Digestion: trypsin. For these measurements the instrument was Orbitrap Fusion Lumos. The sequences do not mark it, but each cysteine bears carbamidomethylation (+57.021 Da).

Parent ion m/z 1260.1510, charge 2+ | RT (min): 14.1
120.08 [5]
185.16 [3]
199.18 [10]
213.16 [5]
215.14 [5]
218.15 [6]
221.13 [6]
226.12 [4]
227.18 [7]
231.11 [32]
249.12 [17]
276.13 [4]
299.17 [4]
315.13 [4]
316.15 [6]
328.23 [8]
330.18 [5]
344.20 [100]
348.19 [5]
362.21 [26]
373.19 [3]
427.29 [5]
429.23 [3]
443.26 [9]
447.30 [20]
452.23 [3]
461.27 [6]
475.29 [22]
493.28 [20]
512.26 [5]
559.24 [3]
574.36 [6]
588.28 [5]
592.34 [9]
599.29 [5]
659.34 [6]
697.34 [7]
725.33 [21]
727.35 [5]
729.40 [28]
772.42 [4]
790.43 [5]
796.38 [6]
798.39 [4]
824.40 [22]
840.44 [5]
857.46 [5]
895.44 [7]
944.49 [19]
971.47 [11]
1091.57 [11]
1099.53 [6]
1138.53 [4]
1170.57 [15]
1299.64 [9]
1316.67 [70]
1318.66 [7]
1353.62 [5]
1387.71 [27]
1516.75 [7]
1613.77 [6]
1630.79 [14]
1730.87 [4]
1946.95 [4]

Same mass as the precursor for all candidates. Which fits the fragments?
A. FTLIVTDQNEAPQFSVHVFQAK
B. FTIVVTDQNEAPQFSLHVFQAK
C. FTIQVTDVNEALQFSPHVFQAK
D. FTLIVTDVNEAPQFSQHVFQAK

FTLIVTDVNEAPQFSQHVFQAK, labeled D. b and y ions with a match: 9 for A, 7 for B, 6 for C and 16 for D.

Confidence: secure
Peak labels:
120.08: Imm-F
185.16: int. IV-CO
199.18: int. LI-CO
213.16: int. IV
215.14: int. TL
218.15: y2
221.13: a2
226.12: int. PQ
227.18: int. LI
231.11: b2-H2O
249.12: b2
276.13: int. QF
315.13: int. NEA
316.15: int. VTD
344.20: b3-H2O
362.21: b3
373.19: int. PQF
427.29: int. TLIV
429.23: int. IVTD
447.30: a4
452.23: int. SQHV
475.29: b4
493.28: y4
512.26: int. QHVF
574.36: b5
588.28: int. PQFSQ
592.34: y5
725.33: int. PQFSQH
729.40: y6
772.42: b7-H2O
790.43: b7
840.44: y7-NH3
857.46: y7
944.49: y8
1091.57: y9
1299.64: y11-NH3
1316.67: y11
1387.71: y12
1516.75: y13
1613.77: y14-NH3
1630.79: y14